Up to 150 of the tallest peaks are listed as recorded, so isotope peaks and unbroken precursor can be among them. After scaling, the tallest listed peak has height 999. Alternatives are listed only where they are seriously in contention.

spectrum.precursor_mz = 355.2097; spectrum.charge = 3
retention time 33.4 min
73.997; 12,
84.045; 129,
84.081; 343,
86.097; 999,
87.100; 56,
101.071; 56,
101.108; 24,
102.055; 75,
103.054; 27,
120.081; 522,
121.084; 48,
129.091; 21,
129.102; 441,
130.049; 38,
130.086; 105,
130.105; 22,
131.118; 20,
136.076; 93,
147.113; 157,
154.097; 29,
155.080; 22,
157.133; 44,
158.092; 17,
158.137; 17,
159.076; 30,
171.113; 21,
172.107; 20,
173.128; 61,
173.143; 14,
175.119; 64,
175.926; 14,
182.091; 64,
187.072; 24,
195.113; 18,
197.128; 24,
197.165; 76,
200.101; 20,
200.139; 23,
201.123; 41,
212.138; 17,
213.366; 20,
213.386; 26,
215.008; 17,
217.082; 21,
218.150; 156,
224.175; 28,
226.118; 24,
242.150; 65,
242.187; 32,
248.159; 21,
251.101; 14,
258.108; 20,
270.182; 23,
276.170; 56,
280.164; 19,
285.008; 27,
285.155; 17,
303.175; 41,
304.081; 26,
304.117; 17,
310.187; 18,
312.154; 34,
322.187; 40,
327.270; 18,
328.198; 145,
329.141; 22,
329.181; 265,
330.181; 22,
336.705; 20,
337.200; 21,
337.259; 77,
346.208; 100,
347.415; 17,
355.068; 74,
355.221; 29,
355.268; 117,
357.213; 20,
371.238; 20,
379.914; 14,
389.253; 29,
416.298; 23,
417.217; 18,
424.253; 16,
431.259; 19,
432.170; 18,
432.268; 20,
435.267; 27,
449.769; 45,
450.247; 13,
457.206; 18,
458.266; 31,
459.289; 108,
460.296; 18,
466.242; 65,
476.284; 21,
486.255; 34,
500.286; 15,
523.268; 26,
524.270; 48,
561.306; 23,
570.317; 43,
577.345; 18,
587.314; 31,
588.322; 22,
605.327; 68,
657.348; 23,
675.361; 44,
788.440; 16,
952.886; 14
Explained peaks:
147.113 → y1 +K
218.150 → y2 +A
346.208 → y3 +Q
459.289 → y4 +I
675.361 → y6 +SE
788.440 → y7 +L
276.170 → b2 +FK
389.253 → b3 +L
476.284 → b4 +S
605.327 → b5 +E
129.102 → y1-H2O
130.086 → y1-NH3
200.139 → y2-H2O
201.123 → y2-NH3
328.198 → y3-H2O
329.181 → y3-NH3
570.317 → y5-H2O
657.348 → y6-H2O
449.769 → y8-H2O++
371.238 → b3-H2O
458.266 → b4-H2O
587.314 → b5-H2O
450.247 → b8-H2O++
172.107 → internal QA-CO
200.101 → internal QA
217.082 → internal SE
242.150 → internal IQ
242.187 → internal KL
84.045 → imm. E-H2O
84.081 → imm. K-NH3
86.097 → imm. L/I
101.071 → imm. Q
101.108 → imm. K
102.055 → imm. E
120.081 → imm. F
87.100 → imm. L/I 13C
121.084 → imm. F 13C
130.105 → y1-H2O 13C
460.296 → y4 13C
588.322 → b5-H2O 13C
Candidates, best first:
#1 FKLSEIQAK | confident
Mass error: -0.1 ppm | Matched intensity: 68% | Cleavages seen: 7 of 8 | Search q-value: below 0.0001 | Measured neutral mass: 1062.607 Da

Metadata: The sample was prepared from Maribacter sp. MAR_2009_72. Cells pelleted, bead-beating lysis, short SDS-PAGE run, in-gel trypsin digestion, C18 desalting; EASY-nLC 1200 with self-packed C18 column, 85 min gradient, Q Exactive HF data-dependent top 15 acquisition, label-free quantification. Recorded for this sample: strain: MAR_2009_72 (DSM 29384); material: cells; medium: HaHa_100V with 0.3 g/L casamino acids; treatment: galactose; dose: 2 g/L; time: harvest at OD600 0.25. Digestion was done with trypsin. Which instrument and fragmentation? Q Exactive HF and HCD.